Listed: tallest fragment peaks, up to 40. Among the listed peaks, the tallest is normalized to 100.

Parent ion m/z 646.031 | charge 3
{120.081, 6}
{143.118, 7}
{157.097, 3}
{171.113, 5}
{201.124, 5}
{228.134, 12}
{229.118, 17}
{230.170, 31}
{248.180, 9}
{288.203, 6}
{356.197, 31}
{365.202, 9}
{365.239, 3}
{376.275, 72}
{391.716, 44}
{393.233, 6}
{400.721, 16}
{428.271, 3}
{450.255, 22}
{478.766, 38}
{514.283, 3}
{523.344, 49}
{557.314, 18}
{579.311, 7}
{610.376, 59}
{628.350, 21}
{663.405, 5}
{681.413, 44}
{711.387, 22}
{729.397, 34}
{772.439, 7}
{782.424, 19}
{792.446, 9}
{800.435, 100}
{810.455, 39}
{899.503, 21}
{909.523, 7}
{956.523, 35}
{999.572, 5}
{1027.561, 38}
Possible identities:
* [+229.1629]-PTEATAVGAVEASFK[+229.1629] (prob. 99%)
Explained intensity: 78% | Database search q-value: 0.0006 | Source protein: Pyruvate kinase PKM (PKM, P14618) | Protein's organism: Homo sapiens | Cleavage: one end was not made by the enzyme | Order not shown by the fragments: P1-T2
Peaks accounted for:
376.275 → y1
523.344 → y2
610.376 → y3
681.413 → y4
810.455 → y5
909.523 → y6
428.271 → b2
557.314 → b3
628.350 → b4
729.397 → b5
800.435 → b6
899.503 → b7
956.523 → b8
1027.561 → b9
663.405 → y4-H2O
792.446 → y5-H2O
711.387 → b5-H2O
782.424 → b6-H2O
772.439 → a6
999.572 → a9
143.118 → internal-AV-CO
157.097 → internal-VG
171.113 → internal-AV
201.124 → internal-VE-CO
228.134 → internal-AVG
229.118 → internal-VE
120.081 → imm. F
230.170 → cleaved tag

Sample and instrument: Taxonomy: Homo sapiens. The sample: material: lung tissue; clinical group: never-smoker lung adenocarcinoma without EGFR or ALK alteration; extract: tryptic peptides, high-pH reversed-phase fraction, global proteome; fraction: 10. Proteolytic enzyme: trypsin. MS instrument: Q Exactive | fragmentation: HCD.